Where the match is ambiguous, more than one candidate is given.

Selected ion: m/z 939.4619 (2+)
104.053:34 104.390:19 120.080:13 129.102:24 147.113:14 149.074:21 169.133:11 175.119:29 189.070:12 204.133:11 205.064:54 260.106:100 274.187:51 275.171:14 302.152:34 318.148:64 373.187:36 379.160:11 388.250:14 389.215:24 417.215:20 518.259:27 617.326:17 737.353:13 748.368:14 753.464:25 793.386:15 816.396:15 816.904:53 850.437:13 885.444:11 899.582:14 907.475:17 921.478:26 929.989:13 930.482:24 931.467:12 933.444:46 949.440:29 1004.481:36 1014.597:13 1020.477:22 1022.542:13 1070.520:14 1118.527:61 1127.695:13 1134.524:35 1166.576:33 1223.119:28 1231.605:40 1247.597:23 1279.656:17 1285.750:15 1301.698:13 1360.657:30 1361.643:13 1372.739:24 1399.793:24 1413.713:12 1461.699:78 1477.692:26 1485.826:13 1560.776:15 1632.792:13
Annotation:
| m/z | ion |
|---|---|
| 175.119 | y1 +R |
| 274.187 | y2 +V |
| 389.215 | y3 +D |
| 617.326 | y5 +VE |
| 748.368 | y6 +M |
| 933.444 | y8 +GQ |
| 1004.481 | y9 +A |
| 1118.527 | y10 +N |
| 1231.605 | y11 +L |
| 1461.699 | y13 +TE |
| 1560.776 | y14 +V |
| 205.064 | b2 +GM[+15.9949] |
| 318.148 | b3 +L |
| 417.215 | b4 +V |
| 518.259 | b5 +T |
| 1360.657 | b13 |
| 104.053 | imm M |
Match: GM[+15.9949]LVTELNAGQMVEDVR
Reliability: 99%
Formula: C77H132N22O28S2; Calculated monoisotopic mass: 1876.9023 Da; Bonds covered: 14 of 16; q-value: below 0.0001; Stretches of unproven order: G1-M2, G10-Q11

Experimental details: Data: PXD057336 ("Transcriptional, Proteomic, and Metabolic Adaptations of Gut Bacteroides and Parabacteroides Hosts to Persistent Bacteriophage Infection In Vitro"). Proteolysis: trypsin. For these measurements the instrument was Orbitrap Exploris 480 and fragmentation was done by HCD.